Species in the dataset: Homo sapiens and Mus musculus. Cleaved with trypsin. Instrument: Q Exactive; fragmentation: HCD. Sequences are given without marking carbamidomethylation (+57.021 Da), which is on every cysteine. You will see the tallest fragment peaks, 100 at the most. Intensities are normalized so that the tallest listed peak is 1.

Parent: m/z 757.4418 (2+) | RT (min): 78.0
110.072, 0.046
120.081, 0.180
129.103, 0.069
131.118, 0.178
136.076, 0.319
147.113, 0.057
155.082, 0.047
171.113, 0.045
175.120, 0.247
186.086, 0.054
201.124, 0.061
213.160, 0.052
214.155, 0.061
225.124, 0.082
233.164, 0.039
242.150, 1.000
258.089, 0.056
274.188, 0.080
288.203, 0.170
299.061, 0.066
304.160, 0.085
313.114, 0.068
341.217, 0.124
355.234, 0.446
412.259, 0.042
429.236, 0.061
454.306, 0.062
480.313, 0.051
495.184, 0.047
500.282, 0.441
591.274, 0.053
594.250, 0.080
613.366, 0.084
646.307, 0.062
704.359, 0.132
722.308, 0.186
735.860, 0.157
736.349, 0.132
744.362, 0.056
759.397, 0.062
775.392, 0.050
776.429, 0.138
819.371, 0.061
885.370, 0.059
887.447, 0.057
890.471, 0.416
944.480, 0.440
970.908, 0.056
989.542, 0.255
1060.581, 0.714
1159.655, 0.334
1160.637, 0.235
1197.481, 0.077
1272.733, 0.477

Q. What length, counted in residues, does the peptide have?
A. The peptide is 13 residues long.

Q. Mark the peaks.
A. y1 = 175.120 | y2 = 274.188 | y4 = 500.282 | y5 = 613.366 | y6 = 776.429 | y7 = 890.471 | y8 = 989.542 | y9 = 1060.581 | y10 = 1159.655 | y11 = 1272.733 | b2 = 242.150 | b3 = 355.234 | b4 = 454.306 | y6-17 = 759.397 | b2-17 = 225.124 | a2 = 214.155 | internal VA = 171.113 | internal LV = 213.160 | internal QLV = 341.217 | internal QLVA = 412.259 | Y immonium = 136.076

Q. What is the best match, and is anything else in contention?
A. IQLVAVNYIPEVR, probability 99%

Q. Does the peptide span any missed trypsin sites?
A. It has none.